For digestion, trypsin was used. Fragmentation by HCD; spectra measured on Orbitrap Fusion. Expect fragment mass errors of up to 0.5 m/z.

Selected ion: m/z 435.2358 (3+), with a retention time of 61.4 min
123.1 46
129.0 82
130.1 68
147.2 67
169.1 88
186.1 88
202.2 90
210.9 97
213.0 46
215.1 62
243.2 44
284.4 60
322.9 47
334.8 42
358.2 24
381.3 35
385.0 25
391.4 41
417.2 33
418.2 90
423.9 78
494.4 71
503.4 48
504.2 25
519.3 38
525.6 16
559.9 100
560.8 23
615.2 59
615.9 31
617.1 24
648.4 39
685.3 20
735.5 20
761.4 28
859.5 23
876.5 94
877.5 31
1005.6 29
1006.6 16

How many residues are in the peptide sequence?
The peptide has 11 residues.

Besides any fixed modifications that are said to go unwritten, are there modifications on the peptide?
No, there is none to report.

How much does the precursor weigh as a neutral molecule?
(m/z − 1.00728) × 3 = 1302.686 Da.

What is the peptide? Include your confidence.
1) GQLEDLEKMIK | high, 99%

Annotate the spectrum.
[(147.2, "y1"), (391.4, "y3"), (519.3, "y4"), (648.4, "y5"), (761.4, "y6"), (381.3, "y6^2"), (876.5, "y7"), (1005.6, "y8"), (503.4, "y8^2"), (559.9, "y9^2"), (186.1, "b2"), (859.5, "y7-NH3"), (169.1, "b2-NH3"), (877.5, "y7 isotope"), (1006.6, "y8 isotope")]

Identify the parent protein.
Girdin (Ccdc88a, Q5SNZ0), residues 1210 to 1220; the same sequence is also encoded elsewhere (other genes: 1).